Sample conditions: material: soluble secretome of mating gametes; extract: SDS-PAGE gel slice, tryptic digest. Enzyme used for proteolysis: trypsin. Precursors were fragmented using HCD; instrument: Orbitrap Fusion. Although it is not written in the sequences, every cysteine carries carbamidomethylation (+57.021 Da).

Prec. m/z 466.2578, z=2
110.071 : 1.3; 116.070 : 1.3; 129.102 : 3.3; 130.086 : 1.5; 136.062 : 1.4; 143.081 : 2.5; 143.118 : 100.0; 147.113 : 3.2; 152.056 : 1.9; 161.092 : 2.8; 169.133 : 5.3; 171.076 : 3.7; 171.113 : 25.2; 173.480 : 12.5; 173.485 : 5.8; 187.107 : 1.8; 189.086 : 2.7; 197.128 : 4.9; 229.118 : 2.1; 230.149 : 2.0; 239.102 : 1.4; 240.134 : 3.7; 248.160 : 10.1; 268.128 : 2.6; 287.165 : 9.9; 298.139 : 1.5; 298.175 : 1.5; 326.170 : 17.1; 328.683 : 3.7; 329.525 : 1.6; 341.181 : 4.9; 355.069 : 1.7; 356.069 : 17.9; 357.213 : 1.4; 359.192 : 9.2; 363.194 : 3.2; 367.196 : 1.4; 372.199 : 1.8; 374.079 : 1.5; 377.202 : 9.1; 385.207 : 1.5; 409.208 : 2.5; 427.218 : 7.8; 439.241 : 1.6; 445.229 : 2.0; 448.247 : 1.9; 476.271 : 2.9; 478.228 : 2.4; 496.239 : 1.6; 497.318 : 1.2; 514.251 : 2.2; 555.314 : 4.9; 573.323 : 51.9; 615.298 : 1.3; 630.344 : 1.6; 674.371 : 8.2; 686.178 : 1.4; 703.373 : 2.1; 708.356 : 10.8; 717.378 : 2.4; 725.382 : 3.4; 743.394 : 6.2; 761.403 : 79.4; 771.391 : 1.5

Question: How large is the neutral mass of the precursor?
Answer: 930.501 Da, obtained as 2 × (m/z − 1.00728).

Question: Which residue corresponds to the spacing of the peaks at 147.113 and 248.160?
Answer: With a residue mass of 101.048, threonine (T) matches the gap of 101.047.

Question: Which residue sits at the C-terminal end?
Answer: That is lysine (K).

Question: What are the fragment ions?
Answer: 147.113 (y1), 248.160 (y2), 377.202 (y3), 476.271 (y4), 573.323 (y5), 287.165 (y5++), 674.371 (y6), 761.403 (y7), 171.113 (b2), 359.192 (b4), 555.314 (b6), 129.102 (y1-H2O), 130.086 (y1-NH3), 328.683 (y6-H2O++), 743.394 (y7-H2O), 372.199 (y7-H2O++), 240.134 (b3-H2O), 341.181 (b4-H2O), 143.118 (a2), 230.149 (a3), 161.092 (ST-CO internal), 169.133 (PV-CO internal), 171.076 (ST-H2O internal), 187.107 (VS internal), 189.086 (ST internal), 197.128 (PV internal), 229.118 (VE internal), 298.175 (TPV internal), 326.170 (PVE internal), 385.207 (VSTP internal), 427.218 (TPVE internal)

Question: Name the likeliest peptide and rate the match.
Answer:
1. AVSTPVETK - 0.99

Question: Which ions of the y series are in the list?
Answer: y1, y2, y3, y4, y5, y6 and y7.

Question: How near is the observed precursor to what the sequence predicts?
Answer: Error -1.2 ppm vs. calculated m/z 466.2584.

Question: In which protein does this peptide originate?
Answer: Glucose-1-phosphate adenylyltransferase (STA6, Q9LLL6), residues 48 to 56.

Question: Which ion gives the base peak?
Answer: What appears at m/z 143.118 is a2, namely the first 2 residues (AV), charge 1+, minus CO.